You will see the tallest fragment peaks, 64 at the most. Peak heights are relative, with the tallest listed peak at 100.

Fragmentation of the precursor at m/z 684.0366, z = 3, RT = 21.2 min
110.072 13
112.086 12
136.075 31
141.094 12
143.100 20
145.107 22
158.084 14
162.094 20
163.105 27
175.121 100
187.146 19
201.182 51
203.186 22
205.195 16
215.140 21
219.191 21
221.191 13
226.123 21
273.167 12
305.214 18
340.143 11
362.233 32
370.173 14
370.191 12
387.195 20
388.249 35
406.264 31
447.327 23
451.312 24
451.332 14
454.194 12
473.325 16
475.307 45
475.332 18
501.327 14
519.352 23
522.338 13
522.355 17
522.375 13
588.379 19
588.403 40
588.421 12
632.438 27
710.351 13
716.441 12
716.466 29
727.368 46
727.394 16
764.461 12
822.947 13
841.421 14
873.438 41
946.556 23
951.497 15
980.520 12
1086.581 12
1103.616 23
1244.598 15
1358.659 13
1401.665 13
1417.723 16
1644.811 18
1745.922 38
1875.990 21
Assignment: (+304.21)-TIIYGNSNRPSGVPDR
Confidence in the match: 0.90
Next best: nothing close
PTMs: an iTRAQ 8-plex tag on the N-terminus
Chemical formula: C81[13C]7H144N27[15N]O28
Precursor mass error: -1.5 ppm
Intensity explained: 28%
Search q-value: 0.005
Fragment matches:
110.072 13 none
112.086 12 none
136.075 31 immonium Y
141.094 12 none
143.100 20 none
145.107 22 none
158.084 14 none
162.094 20 none
163.105 27 none
175.121 100 y(1)
187.146 19 none
201.182 51 none
203.186 22 none
205.195 16 none
215.140 21 none
219.191 21 none
221.191 13 none
226.123 21 none
273.167 12 none
305.214 18 intact tag
340.143 11 none
362.233 32 none
370.173 14 y(3)-NH3
370.191 12 none
387.195 20 y(3)
388.249 35 none
406.264 31 b(1)
447.327 23 none
451.312 24 none
451.332 14 none
454.194 12 none
473.325 16 none
475.307 45 none
475.332 18 none
501.327 14 b(2)-H2O
519.352 23 b(2)
522.338 13 none
522.355 17 none
522.375 13 none
588.379 19 none
588.403 40 none
588.421 12 none
632.438 27 b(3)
710.351 13 y(7)-NH3
716.441 12 none
716.466 29 none
727.368 46 y(7)
727.394 16 none
764.461 12 none
822.947 13 y(15)²⁺
841.421 14 none
873.438 41 none
946.556 23 none
951.497 15 none
980.520 12 none
1086.581 12 none
1103.616 23 none
1244.598 15 none
1358.659 13 none
1401.665 13 y(13)-NH3
1417.723 16 none
1644.811 18 none
1745.922 38 none
1875.990 21 b(15)

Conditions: Origin (species): Felis catus. Sample details: time: 7 days post-infection. The proteins were cleaved with trypsin. The experiment used TripleTOF 5600 as its mass spectrometer.